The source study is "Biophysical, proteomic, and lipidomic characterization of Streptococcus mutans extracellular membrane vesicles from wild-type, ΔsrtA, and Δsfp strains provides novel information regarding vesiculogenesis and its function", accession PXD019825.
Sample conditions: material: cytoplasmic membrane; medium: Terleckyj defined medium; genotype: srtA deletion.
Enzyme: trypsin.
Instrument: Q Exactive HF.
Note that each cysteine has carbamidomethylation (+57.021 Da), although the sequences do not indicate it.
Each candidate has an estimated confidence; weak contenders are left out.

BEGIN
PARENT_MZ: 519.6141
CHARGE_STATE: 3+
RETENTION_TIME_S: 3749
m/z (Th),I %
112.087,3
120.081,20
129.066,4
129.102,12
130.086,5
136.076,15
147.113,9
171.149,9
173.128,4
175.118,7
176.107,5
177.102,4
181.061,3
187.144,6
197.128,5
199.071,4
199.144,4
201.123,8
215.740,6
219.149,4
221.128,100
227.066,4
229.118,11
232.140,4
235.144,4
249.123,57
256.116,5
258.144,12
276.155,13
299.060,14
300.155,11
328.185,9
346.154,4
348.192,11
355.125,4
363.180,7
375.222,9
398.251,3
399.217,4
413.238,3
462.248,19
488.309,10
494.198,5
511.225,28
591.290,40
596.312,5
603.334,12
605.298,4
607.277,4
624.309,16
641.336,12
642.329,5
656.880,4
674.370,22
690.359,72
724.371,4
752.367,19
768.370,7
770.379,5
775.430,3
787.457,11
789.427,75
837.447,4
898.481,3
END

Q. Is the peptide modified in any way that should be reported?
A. No, none.

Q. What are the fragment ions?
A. 147.113 = y1; 276.155 = y2; 375.222 = y3; 488.309 = y4; 603.334 = y5; 674.370 = y6; 787.457 = y7; 656.880 = y11++; 770.379 = b6; 641.336 = b11++; 129.102 = y1-H2O; 130.086 = y1-NH3; 258.144 = y2-H2O; 898.481 = y8-NH3; 227.066 = b2-H2O; 355.125 = b3-H2O; 511.225 = b4-H2O; 256.116 = b4-H2O++; 624.309 = b5-H2O; 752.367 = b6-H2O; 300.155 = internal IAD; 328.185 = internal DLV; 398.251 = internal QRL; 413.238 = internal IADL; 112.087 = immonium R-NH3

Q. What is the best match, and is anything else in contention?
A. EDQRLQIADLVEK (prob. 99%)
Apparently also in the isolation window: TFVVEVMGR, charge 2, m/z 519.28; its peaks: 175.118 = y1; 232.140 = y2; 249.123 = b2; 348.192 = b3; 363.180 = y3; 462.248 = y4; 591.290 = y5; 690.359 = y6; 789.427 = y7